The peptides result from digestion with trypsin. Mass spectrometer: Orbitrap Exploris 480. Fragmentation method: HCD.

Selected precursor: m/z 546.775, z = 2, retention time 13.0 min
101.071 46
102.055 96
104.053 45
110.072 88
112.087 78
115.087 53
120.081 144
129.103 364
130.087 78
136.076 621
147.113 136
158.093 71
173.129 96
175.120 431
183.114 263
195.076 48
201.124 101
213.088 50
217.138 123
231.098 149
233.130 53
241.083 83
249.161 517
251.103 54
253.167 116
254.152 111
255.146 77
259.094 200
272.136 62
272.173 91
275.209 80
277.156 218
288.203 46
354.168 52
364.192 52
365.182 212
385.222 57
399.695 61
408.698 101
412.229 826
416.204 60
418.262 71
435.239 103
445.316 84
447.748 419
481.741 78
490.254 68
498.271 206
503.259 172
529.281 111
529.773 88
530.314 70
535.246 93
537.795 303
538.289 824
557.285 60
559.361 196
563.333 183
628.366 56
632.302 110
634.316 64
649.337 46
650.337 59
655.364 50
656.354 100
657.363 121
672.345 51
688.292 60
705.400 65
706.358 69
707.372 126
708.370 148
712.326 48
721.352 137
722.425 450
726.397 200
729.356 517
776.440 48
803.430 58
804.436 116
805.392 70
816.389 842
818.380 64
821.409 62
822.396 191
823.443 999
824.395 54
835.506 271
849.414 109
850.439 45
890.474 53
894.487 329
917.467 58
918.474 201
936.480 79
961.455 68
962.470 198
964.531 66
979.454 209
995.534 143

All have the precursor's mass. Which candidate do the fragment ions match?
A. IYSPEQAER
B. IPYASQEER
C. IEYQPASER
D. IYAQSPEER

IYSPEQAER (A). Matched b and y fragment ions: 10 for A, 2 for B, 2 for C and 5 for D.

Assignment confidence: confident, 99%
Fragment matches:
- 175.120: y1 +R
- 503.259: y4 +QAE
- 632.302: y5 +E
- 729.356: y6 +P
- 365.182: y6++
- 816.389: y7 +S
- 408.698: y7++
- 979.454: y8 +Y
- 277.156: b2 +IY
- 364.192: b3 +S
- 158.093: y1-NH3
- 712.326: y6-NH3
- 399.695: y7-H2O++
- 249.161: a2
- 101.071: imm Q
- 102.055: imm E
- 112.087: imm R-NH3
- 136.076: imm Y